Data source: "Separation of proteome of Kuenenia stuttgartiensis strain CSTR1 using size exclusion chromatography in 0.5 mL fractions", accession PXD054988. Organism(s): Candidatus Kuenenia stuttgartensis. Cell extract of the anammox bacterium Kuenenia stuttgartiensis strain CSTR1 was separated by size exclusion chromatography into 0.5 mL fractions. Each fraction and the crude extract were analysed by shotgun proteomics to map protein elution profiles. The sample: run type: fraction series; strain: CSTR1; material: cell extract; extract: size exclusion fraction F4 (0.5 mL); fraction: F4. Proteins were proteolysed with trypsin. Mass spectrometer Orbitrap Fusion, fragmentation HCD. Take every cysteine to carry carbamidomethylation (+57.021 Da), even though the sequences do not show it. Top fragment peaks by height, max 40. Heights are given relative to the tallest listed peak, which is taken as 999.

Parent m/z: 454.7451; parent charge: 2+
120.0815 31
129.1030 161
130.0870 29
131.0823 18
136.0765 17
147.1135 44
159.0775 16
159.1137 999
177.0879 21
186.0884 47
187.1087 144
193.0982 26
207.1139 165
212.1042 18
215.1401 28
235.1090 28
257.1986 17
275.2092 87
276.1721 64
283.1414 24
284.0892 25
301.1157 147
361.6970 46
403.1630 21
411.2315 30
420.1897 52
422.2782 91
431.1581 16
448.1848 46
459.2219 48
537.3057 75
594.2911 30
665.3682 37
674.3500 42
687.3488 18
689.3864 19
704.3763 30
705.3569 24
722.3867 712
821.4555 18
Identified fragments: 159.1137 [a2] | 722.3867 [y6] | 129.1030 [y1-H2O] | 301.1157 [int. GQD] | 187.1087 [b2] | 422.2782 [y3] | 275.2092 [y2] | 537.3057 [y4] | 276.1721 [int. FK] | 186.0884 [int. GQ] | 361.6970 [y6^2+] | 448.1848 [int. GQDF] | 147.1135 [y1] | 665.3682 [y5] | 120.0815 [immonium F] | 411.2315 [y7^2+] | 704.3763 [y6-H2O] | 130.0870 [y1-NH3] | 705.3569 [y6-NH3] | 821.4555 [y7] | 257.1986 [y2-H2O]
Potential peptides:
- SVGQDFKK - 99%
Modifications: none | Error: -0.8 ppm | Bond coverage: 7 of 7 | Species: Kuenenia stuttgartiensis | Order not shown by the fragments: none